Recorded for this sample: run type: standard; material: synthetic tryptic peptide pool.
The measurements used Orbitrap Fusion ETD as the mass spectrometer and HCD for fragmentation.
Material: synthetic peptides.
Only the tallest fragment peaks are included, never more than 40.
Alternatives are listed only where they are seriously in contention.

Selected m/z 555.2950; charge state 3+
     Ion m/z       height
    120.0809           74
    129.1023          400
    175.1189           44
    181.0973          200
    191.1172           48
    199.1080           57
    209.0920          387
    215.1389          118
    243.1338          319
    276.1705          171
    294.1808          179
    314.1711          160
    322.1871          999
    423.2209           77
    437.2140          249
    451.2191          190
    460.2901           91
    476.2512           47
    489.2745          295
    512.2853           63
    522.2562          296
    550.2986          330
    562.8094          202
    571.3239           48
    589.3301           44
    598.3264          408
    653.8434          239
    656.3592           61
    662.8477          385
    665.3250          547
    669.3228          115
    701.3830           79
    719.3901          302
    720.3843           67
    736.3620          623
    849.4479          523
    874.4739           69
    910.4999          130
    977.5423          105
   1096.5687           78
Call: EPLEAFKLADLDFR (firm)
Calculated mass: 1662.8617 Da; Mass error: +0.9 ppm; Matched intensity: 86%; Observed mass: 1662.863 Da
Ion assignments: 120.08: immonium F, 175.12: y1, 199.11: a2, 209.09: b2-H2O, 215.14: LE-CO internal, 243.13: LE internal, 276.17: FK internal, 314.17: LEA internal, 322.19: y2, 437.21: y3, 451.22: b4-H2O, 460.29: AFKL internal, 476.25: EAFK internal, 489.27: y8^2, 512.29: y13^3, 522.26: b5-H2O, 550.30: y4, 562.81: y9^2, 598.33: y10^2, 653.84: y11-H2O^2, 662.85: y11^2, 665.33: y5, 669.32: b6-H2O, 719.39: y12^2, 736.36: y6, 849.45: y7, 910.50: b8-H2O, 977.54: y8, 1096.57: b10-H2O